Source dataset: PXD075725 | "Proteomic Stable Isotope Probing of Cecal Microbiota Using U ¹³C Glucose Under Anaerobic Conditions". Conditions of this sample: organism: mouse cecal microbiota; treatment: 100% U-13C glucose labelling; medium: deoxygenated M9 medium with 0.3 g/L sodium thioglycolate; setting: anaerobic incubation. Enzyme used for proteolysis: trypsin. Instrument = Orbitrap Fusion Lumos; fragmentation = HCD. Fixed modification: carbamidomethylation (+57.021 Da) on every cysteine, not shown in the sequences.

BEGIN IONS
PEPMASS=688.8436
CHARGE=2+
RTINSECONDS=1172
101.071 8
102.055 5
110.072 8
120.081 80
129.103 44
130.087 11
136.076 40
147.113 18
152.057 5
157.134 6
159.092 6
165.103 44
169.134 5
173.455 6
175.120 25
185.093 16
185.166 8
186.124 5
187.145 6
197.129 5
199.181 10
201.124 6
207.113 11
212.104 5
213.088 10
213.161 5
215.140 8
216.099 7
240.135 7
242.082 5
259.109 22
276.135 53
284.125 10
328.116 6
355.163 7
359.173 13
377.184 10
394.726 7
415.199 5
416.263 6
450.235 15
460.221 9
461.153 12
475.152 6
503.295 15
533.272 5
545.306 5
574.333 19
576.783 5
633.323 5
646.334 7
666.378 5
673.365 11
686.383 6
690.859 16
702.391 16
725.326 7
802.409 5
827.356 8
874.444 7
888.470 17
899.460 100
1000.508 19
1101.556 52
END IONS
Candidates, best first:
  FQTTPEQEQLR (99%)
Mods: none
Formula: C59H93N17O21
Calculated mass: 1375.6732 Da
Precursor error: -0.4 ppm
Neutral mass: 1375.673 Da
Peptide ends: one end was not made by the enzyme
Residues the ladder does not order: F1-Q2, Q9-L10
Peak identities: y1 175.120, y3 416.263, y4 545.306, y5 673.365, y6 802.409, y7 899.460, y7²⁺ 450.235, y8 1000.508, y9 1101.556, b2 276.135, b3 377.184, b2-NH3 259.109, b3-H2O 359.173, b4-H2O 460.221, int PEQ 355.163, Imm-Q 101.071, Imm-E 102.055, Imm-F 120.081